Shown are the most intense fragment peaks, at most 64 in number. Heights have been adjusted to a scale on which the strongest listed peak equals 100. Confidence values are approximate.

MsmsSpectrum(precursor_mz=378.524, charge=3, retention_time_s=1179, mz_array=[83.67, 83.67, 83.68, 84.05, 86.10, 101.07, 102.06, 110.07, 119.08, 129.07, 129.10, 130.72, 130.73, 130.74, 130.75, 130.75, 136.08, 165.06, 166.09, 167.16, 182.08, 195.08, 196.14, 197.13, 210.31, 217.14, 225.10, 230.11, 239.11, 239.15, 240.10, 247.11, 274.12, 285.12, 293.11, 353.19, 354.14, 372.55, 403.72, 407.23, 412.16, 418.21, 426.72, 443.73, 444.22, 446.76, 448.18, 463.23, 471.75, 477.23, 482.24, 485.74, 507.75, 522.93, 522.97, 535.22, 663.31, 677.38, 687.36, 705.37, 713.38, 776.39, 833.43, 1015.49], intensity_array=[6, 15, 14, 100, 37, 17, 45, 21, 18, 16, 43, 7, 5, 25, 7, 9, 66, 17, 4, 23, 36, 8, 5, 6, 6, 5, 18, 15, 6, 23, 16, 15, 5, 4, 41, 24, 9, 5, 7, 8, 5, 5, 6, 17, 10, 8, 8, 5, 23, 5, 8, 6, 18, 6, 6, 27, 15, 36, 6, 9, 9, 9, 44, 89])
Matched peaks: y1 (182.08), y3 (448.18), y4 (535.22), y5 (663.31), y6 (776.39), b2 (230.11), y2-18 (293.11), y7-18^2 (443.73), y7-17^2 (444.22), y8-17 (1015.49), y8-18^2 (507.75), b7-17^2 (403.72), internal SHE (354.14), internal KSHE (482.24), imm E-18 (84.05), imm L/I (86.10), imm Q (101.07), imm E (102.06), imm H (110.07), imm Y (136.08)
Shortlist: {"TQQIKSHEY": "high"}
Mods: none
Elemental formula: C49H76N14O17
Calculated monoisotopic mass: 1132.5513 Da
Intensity explained: 52%
Observed mass: 1132.550 Da
Stretches of unproven order: T1-Q2, H7-E8

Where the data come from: Source organism: Homo sapiens. Recorded for this sample: material: ovarian tumor tissue; clinical group: high-grade serous ovarian carcinoma; extract: MHC class I immunoprecipitated peptides (W6/32). The spectra come from peptides that were not subjected to protease digestion. Acquisition instrument: Q Exactive HF.